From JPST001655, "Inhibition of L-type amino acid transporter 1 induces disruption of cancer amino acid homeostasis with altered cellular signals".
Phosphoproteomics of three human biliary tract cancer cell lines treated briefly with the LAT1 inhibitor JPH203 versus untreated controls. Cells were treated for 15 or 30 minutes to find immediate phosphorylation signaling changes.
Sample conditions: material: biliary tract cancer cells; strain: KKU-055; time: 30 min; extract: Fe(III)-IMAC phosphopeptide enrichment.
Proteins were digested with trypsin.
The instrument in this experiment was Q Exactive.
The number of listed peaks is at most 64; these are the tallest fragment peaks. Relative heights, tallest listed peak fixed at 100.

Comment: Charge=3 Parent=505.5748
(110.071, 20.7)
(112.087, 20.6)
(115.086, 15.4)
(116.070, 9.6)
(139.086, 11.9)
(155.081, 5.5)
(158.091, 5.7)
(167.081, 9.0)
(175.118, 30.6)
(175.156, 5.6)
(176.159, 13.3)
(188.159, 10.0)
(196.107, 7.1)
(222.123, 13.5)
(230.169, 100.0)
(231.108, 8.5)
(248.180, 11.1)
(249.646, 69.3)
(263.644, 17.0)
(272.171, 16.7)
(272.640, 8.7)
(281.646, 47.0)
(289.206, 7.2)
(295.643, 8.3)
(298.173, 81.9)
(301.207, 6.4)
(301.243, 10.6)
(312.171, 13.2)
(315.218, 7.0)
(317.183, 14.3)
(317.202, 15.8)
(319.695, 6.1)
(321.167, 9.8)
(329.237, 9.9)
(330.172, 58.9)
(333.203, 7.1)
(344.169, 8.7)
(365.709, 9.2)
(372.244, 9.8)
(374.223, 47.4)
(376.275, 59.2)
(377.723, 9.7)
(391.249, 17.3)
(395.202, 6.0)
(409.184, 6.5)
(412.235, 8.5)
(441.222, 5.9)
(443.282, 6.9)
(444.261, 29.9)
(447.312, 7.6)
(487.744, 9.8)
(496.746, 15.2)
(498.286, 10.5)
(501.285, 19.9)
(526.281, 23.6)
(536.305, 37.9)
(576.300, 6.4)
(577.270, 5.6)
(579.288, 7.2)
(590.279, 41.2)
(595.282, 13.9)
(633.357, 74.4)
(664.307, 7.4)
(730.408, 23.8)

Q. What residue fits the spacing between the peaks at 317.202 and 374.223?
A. Peak-to-peak difference 57.021; matches glycine (G), residue mass 57.021.

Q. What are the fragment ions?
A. 230.169 is cleaved tag, 289.206 is a1, 317.183 is y3^2, 317.202 is b1, 365.709 is y4^2, 374.223 is b2, 376.275 is y1, 536.305 is y2, 590.279 is b4-98, 633.357 is y3, 730.408 is y4

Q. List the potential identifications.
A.
1. [TMT6plex]-SGM[Oxidation]S[Phospho]PPPC[Carbamidomethyl]K[TMT6plex], probability 99%